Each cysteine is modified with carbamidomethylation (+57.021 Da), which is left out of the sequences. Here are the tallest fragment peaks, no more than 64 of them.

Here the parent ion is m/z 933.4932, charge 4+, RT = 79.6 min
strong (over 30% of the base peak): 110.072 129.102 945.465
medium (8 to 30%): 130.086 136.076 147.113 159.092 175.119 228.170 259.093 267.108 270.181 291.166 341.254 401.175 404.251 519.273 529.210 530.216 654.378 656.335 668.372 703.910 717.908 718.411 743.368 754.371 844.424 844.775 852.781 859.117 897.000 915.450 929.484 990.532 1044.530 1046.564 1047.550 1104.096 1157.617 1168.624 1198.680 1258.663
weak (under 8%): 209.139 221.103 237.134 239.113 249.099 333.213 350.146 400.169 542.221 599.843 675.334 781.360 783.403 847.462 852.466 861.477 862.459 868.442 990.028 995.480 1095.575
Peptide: VKIQDAHRLHHVSSLAWLDEHTLVTTSHDASVK
Confidence in the match: almost certain
Molecular formula: C164H260N50O50; Mass error: +2.6 ppm; Backbone bonds with an ion: 20 of 32; From protein: WD repeat-containing protein 1 (WDR1, O75083); Protein positions: 568-600; Organism: Homo sapiens; Neutral mass: 3729.944 Da; Residues the ladder does not order: V1-K2, Q4-H10, S13-L15, W17-D19, S31-V32
Interpreted peaks: y1 +K (147.11), y3 +SV (333.21), y4 +A (404.25), y5 +D (519.27), y6 +H (656.34), y7 +S (743.37), y8 +T (844.42), y9 +T (945.47), y10 +V (1044.53), y11 +L (1157.62), y12 +T (1258.66), b2 +VK (228.17), b3 +I (341.25), b10 (1198.68), b10++ (599.84), b11++ +H (668.37), b12++ +V (717.91), b15++ +SSL (861.48), b16++ +A (897.00), b19++ +WLD (1104.10), b20++ +E (1168.62), y1-H2O (129.10), y1-NH3 (130.09), y14-NH3++ (754.37), b19-NH3++ (1095.58), int HV-CO (209.14), int HT-H2O (221.10), int HV (237.13), int HT (239.11), int EH-H2O (249.10), int EH (267.11), immonium H (110.07), immonium W (159.09), b12++ M+1 (718.41)

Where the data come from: The sample originates from Homo sapiens. Cells stimulated with interleukin 1-beta, fractionated into cytoplasmic protein fraction, digested for bottom-up proteomics; data-dependent acquisition on a Q Exactive orbitrap, MaxQuant label-free quantification. Sample conditions: material: primary fibroblasts; treatment: interleukin 1-beta; extract: cytoplasmic fraction; method: Q Exactive, data-dependent, label-free. The digesting enzyme was trypsin. For these spectra the fragmentation method was HCD.